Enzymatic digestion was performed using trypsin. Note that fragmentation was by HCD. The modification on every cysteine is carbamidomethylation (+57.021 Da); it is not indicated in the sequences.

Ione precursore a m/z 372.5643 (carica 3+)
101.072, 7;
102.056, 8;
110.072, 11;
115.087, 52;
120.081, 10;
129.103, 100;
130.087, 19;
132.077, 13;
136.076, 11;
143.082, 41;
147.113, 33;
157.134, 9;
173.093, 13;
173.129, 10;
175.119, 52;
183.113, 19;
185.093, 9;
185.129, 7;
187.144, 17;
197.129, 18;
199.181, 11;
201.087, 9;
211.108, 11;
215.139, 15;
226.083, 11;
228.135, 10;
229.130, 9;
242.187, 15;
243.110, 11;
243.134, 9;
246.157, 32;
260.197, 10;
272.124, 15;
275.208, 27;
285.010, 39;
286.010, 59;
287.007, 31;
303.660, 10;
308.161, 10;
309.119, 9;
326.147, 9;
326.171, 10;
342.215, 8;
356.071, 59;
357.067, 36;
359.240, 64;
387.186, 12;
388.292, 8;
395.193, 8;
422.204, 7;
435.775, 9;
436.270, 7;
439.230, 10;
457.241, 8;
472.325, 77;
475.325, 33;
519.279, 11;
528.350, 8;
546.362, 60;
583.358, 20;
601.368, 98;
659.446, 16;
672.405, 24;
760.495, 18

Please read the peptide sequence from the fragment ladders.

The neutral mass of the precursor (m/z 372.5643, 3+) is 1114.671 Da.

The y ions, taken from the C-terminus, build up from water plus a proton (19.018):
y1 147.113: +128.095 = K
y2 275.208: +128.095 = K
y3 388.292: +113.084 = L/I
y4 475.325: +87.033 = S
y5 546.362: +71.037 = A
y6 659.446: +113.084 = L/I
y7 760.495: +101.049 = T
End of the y ladder to MH+: 355.18 = a gap of unknown composition

b ladder, read from the N-terminal end, beginning with a proton (1.007):
b2 228.135: +227.128 = a gap, perhaps A + R, or L/I + N, or Q + V
b4 457.241: +229.106 = a gap, perhaps Q + T

Joining the ladders at b 228.135 and y 760.495: 128.06 = Q

These singly charged ions give only part of the sequence: <227.128>QTLASLKK. Mass does not tell L from I, so L stands for either.

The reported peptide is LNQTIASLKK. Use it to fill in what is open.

Gap 227.128 -> LN (227.127)
Calculated mass 1114.671 Da; observed 1114.671 Da.

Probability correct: 0.99
Peak annotations:
* 147.11 = y1+
* 275.21 = y2+
* 388.29 = y3+
* 475.33 = y4+
* 546.36 = y5+
* 659.45 = y6+
* 760.50 = y7+
* 228.14 = b2+
* 457.24 = b4+
* 129.10 = y1-H2O+
* 130.09 = y1-NH3+
* 528.35 = y5-H2O+
* 435.78 = y8-H2O++
* 436.27 = y8-NH3++
* 211.11 = b2-NH3+
* 439.23 = b4-H2O+
* 101.07 = imm(Q)